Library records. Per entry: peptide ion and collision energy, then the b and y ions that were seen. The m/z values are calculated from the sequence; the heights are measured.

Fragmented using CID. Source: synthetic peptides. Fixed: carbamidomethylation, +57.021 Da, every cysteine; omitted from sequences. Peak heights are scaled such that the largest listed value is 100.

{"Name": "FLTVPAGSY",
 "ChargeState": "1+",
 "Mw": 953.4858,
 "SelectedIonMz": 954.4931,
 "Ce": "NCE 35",
 "peaks": [[494.225, 100, "y5"], [593.293, 6, "y6"], [629.366, 2, "b6"], [686.387, 2, "b7"], [694.341, 3, "y7"], [773.419, 9, "b8"]]}

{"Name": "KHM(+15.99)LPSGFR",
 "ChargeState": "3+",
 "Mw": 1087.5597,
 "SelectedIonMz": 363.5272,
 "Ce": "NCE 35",
 "peaks": [[175.119, 2, "y1"], [207.102, 1, "b3(2+)"], [233.624, 4, "y4(2+)"], [263.644, 27, "b4(2+)"], [266.161, 5, "b2"], [282.150, 100, "y5(2+)"], [312.170, 15, "b5(2+)"], [322.187, 4, "y2"], [338.692, 10, "y6(2+)"], [355.686, 9, "b6(2+)"], [379.209, 20, "y3"], [384.197, 1, "b7(2+)"], [412.210, 4, "y7(2+)"], [413.197, 13, "b3"], [457.731, 2, "b8(2+)"], [466.241, 40, "y4"], [480.740, 2, "y8(2+)"], [526.281, 27, "b4"], [563.294, 40, "y5"]]}

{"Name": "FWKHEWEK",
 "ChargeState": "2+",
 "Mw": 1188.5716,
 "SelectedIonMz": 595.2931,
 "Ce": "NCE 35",
 "peaks": [[276.155, 3, "y2"], [334.155, 35, "b2"], [364.679, 2, "b5(2+)"], [428.719, 11, "y6(2+)"], [457.719, 2, "b6(2+)"], [462.235, 23, "y3"], [521.759, 16, "y7(2+)"], [522.240, 17, "b7(2+)"], [728.352, 100, "b5"], [856.431, 69, "y6"], [914.431, 9, "b6"], [1042.510, 3, "y7"], [1043.473, 23, "b7"]]}

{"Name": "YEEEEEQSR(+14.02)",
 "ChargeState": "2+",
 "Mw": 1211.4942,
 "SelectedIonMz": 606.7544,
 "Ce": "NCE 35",
 "peaks": [[189.135, 3, "y1"], [276.167, 8, "y2"], [293.113, 54, "b2"], [396.180, 4, "y6(2+)"], [404.225, 14, "y3"], [422.156, 18, "b3"], [460.701, 13, "y7(2+)"], [525.223, 6, "y8(2+)"], [533.268, 43, "y4"], [551.198, 16, "b4"], [662.310, 35, "y5"], [680.241, 13, "b5"], [791.353, 37, "y6"], [809.284, 10, "b6"], [920.396, 100, "y7"], [937.342, 6, "b7"], [1024.374, 5, "b8"], [1049.438, 2, "y8"]]}

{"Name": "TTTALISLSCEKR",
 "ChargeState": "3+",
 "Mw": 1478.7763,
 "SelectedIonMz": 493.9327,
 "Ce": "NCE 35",
 "peaks": [[175.119, 5, "y1"], [203.103, 7, "b2"], [440.221, 3, "y7(2+)"], [488.271, 3, "b5"], [553.305, 7, "y9(2+)"], [639.348, 100, "y11(2+)"], [689.872, 5, "y12(2+)"]]}

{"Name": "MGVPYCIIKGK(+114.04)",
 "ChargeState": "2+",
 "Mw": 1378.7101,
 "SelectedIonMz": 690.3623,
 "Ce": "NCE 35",
 "peaks": [[261.156, 5, "y1"], [288.138, 3, "b3"], [318.177, 5, "y2"], [385.190, 1, "b4"], [446.272, 20, "y3"], [498.271, 2, "y7(2+)"], [546.797, 100, "y8(2+)"], [548.254, 2, "b5"], [559.356, 12, "y4"], [560.288, 3, "b10(2+)"], [596.331, 10, "y9(2+)"], [672.440, 43, "y5"], [821.368, 5, "b7"], [832.471, 8, "y6"], [934.453, 5, "b8"], [995.534, 2, "y7"], [1062.547, 5, "b9"], [1092.587, 15, "y8"], [1119.569, 3, "b10"]]}

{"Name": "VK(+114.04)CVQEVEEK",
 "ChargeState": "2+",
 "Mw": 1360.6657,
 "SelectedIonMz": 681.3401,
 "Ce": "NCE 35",
 "peaks": [[276.155, 7, "y2"], [342.214, 15, "b2"], [365.189, 2, "b5(2+)"], [405.198, 9, "y3"], [430.722, 1, "y7(2+)"], [502.244, 13, "b3"], [504.266, 16, "y4"], [510.737, 2, "y8(2+)"], [543.766, 2, "b8(2+)"], [601.313, 15, "b4"], [608.287, 4, "b9(2+)"], [631.806, 60, "y9(2+)"], [633.309, 15, "y5"], [729.371, 8, "b5"], [761.368, 24, "y6"], [858.414, 9, "b6"], [860.436, 21, "y7"], [957.482, 17, "b7"], [1020.467, 100, "y8"], [1086.525, 17, "b8"], [1215.567, 8, "b9"]]}

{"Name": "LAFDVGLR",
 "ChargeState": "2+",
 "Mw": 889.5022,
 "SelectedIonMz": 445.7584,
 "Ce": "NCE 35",
 "peaks": [[175.119, 3, "y1"], [185.128, 38, "b2"], [288.203, 4, "y2"], [332.197, 7, "b3"], [345.224, 27, "y3"], [353.698, 24, "y6(2+)"], [389.216, 3, "y7(2+)"], [546.292, 13, "b5"], [559.320, 25, "y5"], [603.314, 2, "b6"], [706.388, 100, "y6"], [716.398, 3, "b7"], [777.425, 11, "y7"]]}

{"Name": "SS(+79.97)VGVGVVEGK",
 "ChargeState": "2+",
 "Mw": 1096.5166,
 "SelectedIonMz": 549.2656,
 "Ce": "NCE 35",
 "peaks": [[204.134, 14, "y2"], [255.038, 6, "b2"], [333.177, 16, "y3"], [354.106, 4, "b3"], [411.128, 3, "b4"], [422.250, 5, "y9(2+)"], [432.245, 47, "y4"], [505.750, 3, "y10(2+)"], [510.196, 10, "b5"], [531.314, 17, "y5"], [588.335, 100, "y6"], [666.286, 3, "b7"], [687.404, 11, "y7"], [744.425, 52, "y8"], [765.354, 2, "b8"], [843.493, 11, "y9"], [894.397, 4, "b9"], [951.418, 3, "b10"]]}

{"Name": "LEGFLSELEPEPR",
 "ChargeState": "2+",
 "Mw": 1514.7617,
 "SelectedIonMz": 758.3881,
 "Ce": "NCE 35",
 "peaks": [[243.134, 4, "b2"], [272.172, 16, "y2"], [300.155, 4, "b3"], [401.214, 4, "y3"], [447.224, 7, "b4"], [498.267, 100, "y4"], [535.280, 1, "y9(2+)"], [560.308, 8, "b5"], [608.814, 1, "y10(2+)"], [627.310, 55, "y5"], [637.325, 6, "y11(2+)"], [647.340, 5, "b6"], [701.846, 3, "y12(2+)"], [740.394, 31, "y6"], [776.383, 13, "b7"], [869.436, 25, "y7"], [889.467, 20, "b8"], [956.468, 71, "y8"], [1018.509, 41, "b9"], [1069.552, 31, "y9"], [1115.562, 2, "b10"], [1216.621, 3, "y10"], [1244.604, 10, "b11"], [1273.642, 15, "y11"]]}

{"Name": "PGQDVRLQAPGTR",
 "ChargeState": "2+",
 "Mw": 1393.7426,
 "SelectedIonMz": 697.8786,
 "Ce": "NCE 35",
 "peaks": [[283.140, 2, "b3"], [398.167, 5, "b4"], [430.241, 11, "y4"], [449.764, 2, "y8(2+)"], [497.235, 3, "b5"], [499.299, 100, "y9(2+)"], [501.278, 7, "y5"], [556.812, 2, "y10(2+)"], [610.823, 1, "b12(2+)"], [620.841, 1, "y11(2+)"], [629.337, 6, "y6"], [649.352, 4, "y12(2+)"], [653.337, 9, "b6"], [742.421, 12, "y7"], [766.421, 1, "b7"], [894.479, 6, "b8"], [965.516, 13, "b9"], [997.590, 3, "y9"], [1220.638, 5, "b12"]]}

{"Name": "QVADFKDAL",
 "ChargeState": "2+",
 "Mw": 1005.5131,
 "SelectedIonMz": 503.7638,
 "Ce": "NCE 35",
 "peaks": [[203.139, 4, "y2"], [228.134, 27, "b2"], [299.171, 7, "b3"], [318.166, 7, "y3"], [354.682, 3, "y6(2+)"], [390.200, 48, "y7(2+)"], [414.198, 7, "b4"], [438.217, 30, "b8(2+)"], [446.261, 90, "y4"], [561.267, 4, "b5"], [593.329, 96, "y5"], [689.362, 3, "b6"], [708.356, 47, "y6"], [779.393, 100, "y7"], [804.389, 4, "b7"], [875.426, 10, "b8"]]}